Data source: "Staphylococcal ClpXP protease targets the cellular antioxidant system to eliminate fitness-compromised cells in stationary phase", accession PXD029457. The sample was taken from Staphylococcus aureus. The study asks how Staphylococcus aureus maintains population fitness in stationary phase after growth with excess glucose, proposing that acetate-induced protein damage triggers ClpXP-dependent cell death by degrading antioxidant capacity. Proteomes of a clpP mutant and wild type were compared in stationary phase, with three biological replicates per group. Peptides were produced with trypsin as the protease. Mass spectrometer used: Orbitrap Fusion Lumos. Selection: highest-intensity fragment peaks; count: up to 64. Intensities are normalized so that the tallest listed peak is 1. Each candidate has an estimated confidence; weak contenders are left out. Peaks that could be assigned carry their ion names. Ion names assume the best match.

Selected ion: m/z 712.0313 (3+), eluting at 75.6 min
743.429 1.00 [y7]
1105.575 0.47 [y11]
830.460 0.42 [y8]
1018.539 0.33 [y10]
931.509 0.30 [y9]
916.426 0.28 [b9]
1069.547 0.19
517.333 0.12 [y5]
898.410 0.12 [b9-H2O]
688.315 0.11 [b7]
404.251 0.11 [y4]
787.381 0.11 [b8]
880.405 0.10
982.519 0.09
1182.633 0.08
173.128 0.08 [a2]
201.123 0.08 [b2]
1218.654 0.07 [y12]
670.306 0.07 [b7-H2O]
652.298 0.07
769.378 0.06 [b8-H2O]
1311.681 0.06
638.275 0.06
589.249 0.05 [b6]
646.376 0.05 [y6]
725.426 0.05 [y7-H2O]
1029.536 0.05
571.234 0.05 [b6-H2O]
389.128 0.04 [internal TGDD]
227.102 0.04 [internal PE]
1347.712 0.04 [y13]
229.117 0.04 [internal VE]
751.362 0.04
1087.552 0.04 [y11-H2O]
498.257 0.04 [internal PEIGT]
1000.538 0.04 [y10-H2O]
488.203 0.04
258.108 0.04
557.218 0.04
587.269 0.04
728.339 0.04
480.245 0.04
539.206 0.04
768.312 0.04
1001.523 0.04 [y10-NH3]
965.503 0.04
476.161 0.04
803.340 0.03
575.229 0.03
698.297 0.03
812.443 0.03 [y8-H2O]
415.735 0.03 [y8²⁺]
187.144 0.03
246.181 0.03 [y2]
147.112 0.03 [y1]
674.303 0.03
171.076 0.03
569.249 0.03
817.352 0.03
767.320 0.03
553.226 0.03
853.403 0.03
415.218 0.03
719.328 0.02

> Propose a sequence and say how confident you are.
1. LSTGDDVVELSSTSPEIGTVK - 99%

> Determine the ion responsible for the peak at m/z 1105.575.
The identity of the m/z 1105.575 peak is y11: the last 11 residues (SSTSPEIGTVK), charge 1+.

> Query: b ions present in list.
b2, b6, b7, b8 and b9.

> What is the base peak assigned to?
m/z 743.429 is labelled y7, which refers to the last 7 residues (PEIGTVK), charge 1+.

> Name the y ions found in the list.
y1, y2, y4, y5, y6, y7, y8, y9, y10, y11, y12 and y13.